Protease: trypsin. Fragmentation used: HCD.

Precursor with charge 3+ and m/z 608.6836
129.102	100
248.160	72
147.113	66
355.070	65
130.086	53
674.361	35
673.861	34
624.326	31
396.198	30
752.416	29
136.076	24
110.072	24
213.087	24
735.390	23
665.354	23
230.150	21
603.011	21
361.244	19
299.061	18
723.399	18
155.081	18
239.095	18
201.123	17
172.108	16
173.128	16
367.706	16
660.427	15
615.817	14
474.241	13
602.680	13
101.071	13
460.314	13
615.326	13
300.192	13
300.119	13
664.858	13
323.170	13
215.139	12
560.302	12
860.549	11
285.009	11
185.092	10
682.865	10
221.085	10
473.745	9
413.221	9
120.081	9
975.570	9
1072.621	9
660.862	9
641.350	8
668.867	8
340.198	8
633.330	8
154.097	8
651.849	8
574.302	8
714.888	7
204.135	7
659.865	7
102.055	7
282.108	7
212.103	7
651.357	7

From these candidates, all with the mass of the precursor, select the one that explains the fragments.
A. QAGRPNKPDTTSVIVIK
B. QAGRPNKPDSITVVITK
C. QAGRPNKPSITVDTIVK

Candidate B: QAGRPNKPDSITVVITK. The number of matched b and y ions is 7 for A, 13 for B and 8 for C.

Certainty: 99%
Interpreted peaks: 101.071: a1; 129.102: y1-H2O; 130.086: y1-NH3; 147.113: y1; 172.108: a2; 173.128: internal-SI-CO; 185.092: internal-PD-CO; 201.123: internal-SI; 212.103: internal-PN; 213.087: internal-PD; 215.139: internal-IT; 230.150: y2-H2O; 248.160: y2; 282.108: internal-PDS-H2O; 300.119: internal-PDS; 300.192: internal-TVV; 340.198: internal-PNK; 361.244: y3; 367.706: b7-H2O^2; 396.198: b4-NH3; 413.221: b4; 460.314: y4; 473.745: b9-H2O^2; 474.241: b9-NH3^2; 574.302: b11-NH3^2; 602.680: parent-H2O^3; 603.011: parent-NH3^3; 624.326: b6; 633.330: b12^2; 660.427: y6; 673.861: b13-H2O^2; 674.361: b13-NH3^2; 682.865: b13^2; 723.399: b14-H2O^2; 735.390: b7-NH3; 752.416: b7; 860.549: y8; 975.570: y9; 1072.621: y10